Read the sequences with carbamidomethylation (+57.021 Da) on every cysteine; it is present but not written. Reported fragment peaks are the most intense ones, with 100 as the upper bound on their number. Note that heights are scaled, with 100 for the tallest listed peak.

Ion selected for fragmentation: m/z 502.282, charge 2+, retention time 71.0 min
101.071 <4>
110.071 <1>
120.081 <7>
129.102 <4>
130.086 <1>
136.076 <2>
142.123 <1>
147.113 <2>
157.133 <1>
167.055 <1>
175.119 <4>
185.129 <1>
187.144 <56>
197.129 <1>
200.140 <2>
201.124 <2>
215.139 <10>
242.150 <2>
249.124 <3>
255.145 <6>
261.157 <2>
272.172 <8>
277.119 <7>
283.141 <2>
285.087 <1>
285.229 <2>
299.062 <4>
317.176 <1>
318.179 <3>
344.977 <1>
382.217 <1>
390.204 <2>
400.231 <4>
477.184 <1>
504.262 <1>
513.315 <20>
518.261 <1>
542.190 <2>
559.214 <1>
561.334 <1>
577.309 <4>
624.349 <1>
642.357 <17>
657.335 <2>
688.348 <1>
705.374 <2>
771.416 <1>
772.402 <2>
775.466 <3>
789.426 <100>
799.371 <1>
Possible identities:
* TIFELQPR (high, 99%)
Modified residues: none
Theoretical neutral mass: 1002.5498 Da
Bond coverage: 6 of 7
Order taken from the database: T1-I2
Assigned peaks:
101.07,imm. Q
120.08,imm. F
175.12,y1
187.14,a2
197.13,b2-H2O
215.14,b2
242.15,int(LQ)
249.12,int(FE-CO)
255.15,y2-NH3
272.17,y2
277.12,int(FE)
382.22,y3-H2O
390.20,int(IFE)
400.23,y3
513.32,y4
518.26,int(FELQ)
624.35,y5-H2O
642.36,y5
771.42,y6-H2O
772.40,y6-NH3
789.43,y6

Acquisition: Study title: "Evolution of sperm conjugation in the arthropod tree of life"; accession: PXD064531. Experimental condition: organism: Cuerna striata; material: spermatostyles (pooled from several males); extract: SDS-PAGE gel slice, in-gel tryptic digest; fraction: gel slice 3. The proteins underwent trypsin digestion. Acquisition was done on Orbitrap Fusion Lumos.